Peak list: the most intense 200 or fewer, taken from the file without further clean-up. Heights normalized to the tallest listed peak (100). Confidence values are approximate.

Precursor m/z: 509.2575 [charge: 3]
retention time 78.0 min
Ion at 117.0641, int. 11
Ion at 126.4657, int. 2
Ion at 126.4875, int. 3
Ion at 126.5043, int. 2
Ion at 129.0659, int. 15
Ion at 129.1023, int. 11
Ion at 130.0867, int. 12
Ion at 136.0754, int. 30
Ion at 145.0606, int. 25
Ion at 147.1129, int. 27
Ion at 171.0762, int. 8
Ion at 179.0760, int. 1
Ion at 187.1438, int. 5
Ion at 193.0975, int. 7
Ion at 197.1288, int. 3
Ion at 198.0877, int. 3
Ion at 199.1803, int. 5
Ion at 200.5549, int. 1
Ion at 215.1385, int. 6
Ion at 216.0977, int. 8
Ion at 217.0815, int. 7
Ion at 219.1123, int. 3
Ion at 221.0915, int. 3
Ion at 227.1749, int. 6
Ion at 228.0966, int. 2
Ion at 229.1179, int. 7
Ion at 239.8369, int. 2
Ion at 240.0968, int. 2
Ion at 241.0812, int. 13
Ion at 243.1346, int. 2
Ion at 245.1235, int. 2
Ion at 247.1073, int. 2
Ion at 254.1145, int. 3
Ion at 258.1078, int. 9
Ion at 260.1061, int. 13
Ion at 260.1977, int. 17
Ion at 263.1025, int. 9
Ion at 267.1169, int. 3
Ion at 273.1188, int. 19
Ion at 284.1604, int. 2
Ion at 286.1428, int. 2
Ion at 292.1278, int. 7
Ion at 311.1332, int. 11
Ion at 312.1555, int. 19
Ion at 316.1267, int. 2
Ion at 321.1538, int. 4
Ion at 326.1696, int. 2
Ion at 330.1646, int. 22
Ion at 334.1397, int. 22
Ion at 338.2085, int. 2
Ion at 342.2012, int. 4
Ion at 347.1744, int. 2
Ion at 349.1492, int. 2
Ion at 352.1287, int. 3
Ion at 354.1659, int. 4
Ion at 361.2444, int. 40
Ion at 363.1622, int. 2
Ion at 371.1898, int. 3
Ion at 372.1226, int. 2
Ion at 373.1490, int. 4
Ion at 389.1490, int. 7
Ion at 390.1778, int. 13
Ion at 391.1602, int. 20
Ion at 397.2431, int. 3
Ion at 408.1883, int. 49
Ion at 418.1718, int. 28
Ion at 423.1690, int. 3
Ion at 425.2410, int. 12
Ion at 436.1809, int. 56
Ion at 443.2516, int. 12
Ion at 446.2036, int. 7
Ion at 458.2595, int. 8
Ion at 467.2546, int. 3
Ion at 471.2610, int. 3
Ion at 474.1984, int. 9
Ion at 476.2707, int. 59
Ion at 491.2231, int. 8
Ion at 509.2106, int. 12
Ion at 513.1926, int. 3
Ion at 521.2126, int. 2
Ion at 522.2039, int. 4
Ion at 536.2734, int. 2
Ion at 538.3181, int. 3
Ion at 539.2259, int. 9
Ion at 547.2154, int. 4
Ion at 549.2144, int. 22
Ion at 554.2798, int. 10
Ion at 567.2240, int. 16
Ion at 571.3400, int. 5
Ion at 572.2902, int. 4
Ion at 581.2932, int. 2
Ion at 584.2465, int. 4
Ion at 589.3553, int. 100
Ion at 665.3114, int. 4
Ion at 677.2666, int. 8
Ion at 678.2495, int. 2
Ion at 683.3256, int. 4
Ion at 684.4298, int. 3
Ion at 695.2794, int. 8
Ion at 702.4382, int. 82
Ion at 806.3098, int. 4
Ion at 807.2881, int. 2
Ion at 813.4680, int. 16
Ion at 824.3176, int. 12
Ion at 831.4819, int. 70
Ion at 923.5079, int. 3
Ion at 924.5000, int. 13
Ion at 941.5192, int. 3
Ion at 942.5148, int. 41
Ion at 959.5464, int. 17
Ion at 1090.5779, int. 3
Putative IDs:
  SGAGYMQELLDTIK | 0.99
PTMs: none
Elemental formula: C66H108N16O23S
Precursor mass error: +0.8 ppm
Explained intensity: 78%
Bonds covered: 12 of 13
Order not fixed by the main ion series: S1-G2
Assignments:
| m/z | ion |
|---|---|
| 117.06 | a2 |
| 129.07 | internal GA |
| 129.10 | y1-H2O |
| 130.09 | y1-NH3 |
| 136.08 | immonium Y |
| 145.06 | b2 |
| 147.11 | y1 |
| 187.14 | internal TI-CO |
| 193.10 | internal GY-CO |
| 197.13 | internal TI-H2O |
| 198.09 | b3-H2O |
| 199.18 | internal LL-CO |
| 215.14 | internal TI |
| 216.10 | b3 |
| 217.08 | internal DT |
| 221.09 | internal GY |
| 227.17 | internal LL |
| 229.12 | internal LD |
| 240.10 | internal QE-H2O |
| 243.13 | internal EL |
| 245.12 | a4 |
| 258.11 | internal QE |
| 260.11 | internal MQ |
| 260.20 | y2 |
| 273.12 | b4 |
| 292.13 | internal AGY |
| 312.16 | internal LDT-H2O |
| 330.16 | internal LDT |
| 342.20 | internal LLD |
| 349.15 | internal GAGY |
| 361.24 | y3 |
| 371.19 | internal QEL |
| 389.15 | internal MQE |
| 408.19 | a5 |
| 418.17 | b5-H2O |
| 423.17 | internal YMQ |
| 436.18 | b5 |
| 443.25 | internal LLDT |
| 458.26 | y4-H2O |
| 476.27 | y4 |
| 539.23 | a6 |
| 549.21 | b6-H2O |
| 567.22 | b6 |
| 571.34 | y5-H2O |
| 589.36 | y5 |
| 677.27 | b7-H2O |
| 678.25 | b7-NH3 |
| 684.43 | y6-H2O |
| 695.28 | b7 |
| 702.44 | y6 |
| 806.31 | b8-H2O |
| 813.47 | y7-H2O |
| 824.32 | b8 |
| 831.48 | y7 |
| 942.51 | y8-NH3 |
| 959.55 | y8 |
| 1090.58 | y9 |

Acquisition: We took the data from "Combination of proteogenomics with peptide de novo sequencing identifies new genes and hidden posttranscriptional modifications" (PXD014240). The sample was sourced from Sordaria macrospora. Conditions of this sample: strain: R19027 (wild type); genotype: wild type; genome: PRJNA391581; material: mycelium; time: 7 days; medium: BMM liquid medium; method: trypsin digestion, pH 8. Enzymatic digestion was performed using trypsin.